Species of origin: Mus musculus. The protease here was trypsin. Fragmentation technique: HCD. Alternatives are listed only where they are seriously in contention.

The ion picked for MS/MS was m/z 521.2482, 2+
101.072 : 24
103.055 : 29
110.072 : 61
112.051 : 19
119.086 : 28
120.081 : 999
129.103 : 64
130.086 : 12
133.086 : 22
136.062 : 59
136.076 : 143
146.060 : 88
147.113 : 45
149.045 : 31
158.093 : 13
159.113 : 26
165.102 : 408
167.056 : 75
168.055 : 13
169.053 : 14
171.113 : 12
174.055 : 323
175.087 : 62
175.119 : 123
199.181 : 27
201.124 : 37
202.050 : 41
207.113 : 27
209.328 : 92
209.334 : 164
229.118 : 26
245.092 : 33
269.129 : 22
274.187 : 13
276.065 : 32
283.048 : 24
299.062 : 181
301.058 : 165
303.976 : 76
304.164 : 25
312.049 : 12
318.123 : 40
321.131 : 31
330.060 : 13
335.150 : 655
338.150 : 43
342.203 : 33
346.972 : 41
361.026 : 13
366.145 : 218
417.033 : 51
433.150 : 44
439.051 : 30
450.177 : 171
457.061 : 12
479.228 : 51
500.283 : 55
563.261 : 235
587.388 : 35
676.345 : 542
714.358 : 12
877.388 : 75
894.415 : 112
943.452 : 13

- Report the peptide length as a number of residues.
  7 residues.

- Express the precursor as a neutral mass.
  Neutral mass = 2 × (m/z − 1.00728) = 1040.482 Da.

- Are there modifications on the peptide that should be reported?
  Yes, report dioxidation on W2 and carbamidomethylation on C6.

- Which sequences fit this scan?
  FW(diox)LIDC(cam)R
How sure: 90%

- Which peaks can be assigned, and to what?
  120.081 = imm(F); 158.093 = y_1-NH3; 175.119 = y_1; 201.124 = internal ID-CO; 229.118 = internal ID; 276.065 = internal DC(cam); 318.123 = y_2-NH3; 335.150 = y_2; 338.150 = a_2; 342.203 = internal LID; 366.145 = b_2; 433.150 = y_3-NH3; 450.177 = y_3; 479.228 = b_3; 563.261 = y_4; 676.345 = y_5; 877.388 = y_6-NH3; 894.415 = y_6

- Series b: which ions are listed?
  b2 and b3.